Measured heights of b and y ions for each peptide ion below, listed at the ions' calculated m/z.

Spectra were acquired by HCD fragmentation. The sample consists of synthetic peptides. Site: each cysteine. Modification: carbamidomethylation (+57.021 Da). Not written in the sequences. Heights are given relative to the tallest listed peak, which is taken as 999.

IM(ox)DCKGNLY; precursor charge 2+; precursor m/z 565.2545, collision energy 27
182.0812 539 y1
261.1267 240 b2
295.1652 210 y2
376.1537 90 b3
418.1755 360 b7²⁺
474.7175 330 b8²⁺
508.7124 170 y8²⁺
536.1843 90 b4
594.3246 90 y5
664.2793 30 b5
721.3008 50 b6
754.3552 190 y6
835.3437 699 b7
869.3822 999 y7
948.4277 300 b8
1016.4176 470 y8

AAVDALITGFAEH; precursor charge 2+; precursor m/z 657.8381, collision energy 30
143.0815 300 b2
156.0768 420 y1
242.1499 190 b3
285.1194 210 y2
356.1565 270 y3
357.1768 360 b4
428.2140 300 b5
479.7533 20 y9²⁺
503.2249 130 y4
541.2980 300 b6
560.2463 509 y5
654.3821 40 b7
661.2940 999 y6
755.4298 30 b8
774.3781 829 y7
887.4622 430 y8
958.4993 290 y9
959.5197 90 b10
1073.5262 509 y10
1172.5946 80 y11

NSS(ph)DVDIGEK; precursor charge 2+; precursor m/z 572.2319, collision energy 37
147.1128 480 y1
202.0822 140 b2
276.1554 150 y2
333.1768 999 y3
446.2609 889 y4
484.1075 30 b4
561.2878 719 y5
660.3563 350 y6
775.3832 240 y7

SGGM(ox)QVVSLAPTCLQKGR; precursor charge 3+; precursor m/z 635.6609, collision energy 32
145.0608 54 b2
175.1190 162 y1
202.0822 216 b3
232.1404 54 y2
349.1176 189 b4
360.2354 54 y3
381.2080 54 y6²⁺
431.7318 27 y7²⁺
477.1762 108 b5
480.2582 945 y8²⁺
488.2939 81 y4
515.7767 351 y9²⁺
572.3188 108 y10²⁺
576.2446 108 b6
601.3780 81 y5
615.8348 432 y11²⁺
665.3690 567 y12²⁺
675.3130 81 b7
714.9032 216 y13²⁺
761.4087 162 y6
778.9325 162 y14²⁺
837.4211 54 b16²⁺
862.4564 135 y7
946.4662 54 b10
959.5091 999 y8
1030.5463 243 y9
1230.6624 108 y11
1329.7307 54 y12

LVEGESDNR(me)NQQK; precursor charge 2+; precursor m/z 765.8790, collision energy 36
147.1128 150 y1
213.1598 999 b2
275.1714 130 y2
342.2024 100 b3
401.2199 130 y6²⁺
502.2494 190 y8²⁺
517.2729 50 y4
566.7707 40 y9²⁺
595.2814 500 y10²⁺
659.8027 719 y11²⁺
687.3896 50 y5
709.3369 330 y12²⁺
801.4326 759 y6
916.4595 200 y7
1003.4915 649 y8
1128.5280 60 b10
1132.5342 170 y9
1189.5557 829 y10
1256.5865 130 b11
1318.5981 959 y11
1384.6451 40 b12

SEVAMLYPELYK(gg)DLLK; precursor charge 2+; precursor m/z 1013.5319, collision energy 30
147.1128 30 y1
217.0819 190 b2
260.1969 20 y2
316.1503 270 b3
373.2809 20 y3
387.1874 340 b4
488.3079 30 y4
518.2279 220 b5
616.8479 80 y9²⁺
631.3120 180 b6
698.3796 60 y10²⁺
730.4457 70 y5
794.3753 60 b7
893.5091 90 y6
1006.5931 70 y7
1135.6357 40 y8
1232.6885 999 y9
1395.7518 410 y10
1508.8359 140 y11
1639.8763 60 y12
1710.9135 20 y13

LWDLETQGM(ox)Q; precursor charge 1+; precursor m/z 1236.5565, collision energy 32
147.0764 431 y1
294.1118 861 y2
351.1333 586 y3
415.1976 999 b3
479.1919 964 y4
758.3719 740 b6
886.4305 310 b7
943.4520 344 b8

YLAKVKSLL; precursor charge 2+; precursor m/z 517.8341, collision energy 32
132.1019 240 y1
245.1860 170 y2
277.1547 919 b2
332.2180 30 y3
344.2418 110 y6²⁺
348.1918 130 b3
379.7604 340 y7²⁺
395.7447 60 b7²⁺
436.3024 440 y8²⁺
452.2867 130 b8²⁺
460.3130 420 y4
476.2867 80 b4
559.3813 400 y5
575.3552 180 b5
687.4763 330 y6
703.4501 40 b6
758.5134 999 y7
790.4822 80 b7
871.5975 120 y8
903.5662 40 b8

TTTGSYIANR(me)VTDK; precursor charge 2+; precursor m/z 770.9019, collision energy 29
147.1128 70 y1
203.1026 150 b2
262.1397 130 y2
363.1874 140 y3
462.2558 40 y4
547.3036 50 y9²⁺
611.2672 50 b6
619.3304 280 y11²⁺
669.8542 999 y12²⁺
697.8492 60 b13²⁺
720.3781 180 y13²⁺
746.4155 170 y6
817.4526 539 y7
930.5367 430 y8
1093.6000 330 y9
1178.6165 70 b11
1180.6321 160 y10
1237.6536 330 y11
1279.6641 80 b12
1338.7012 290 y12
1394.6910 170 b13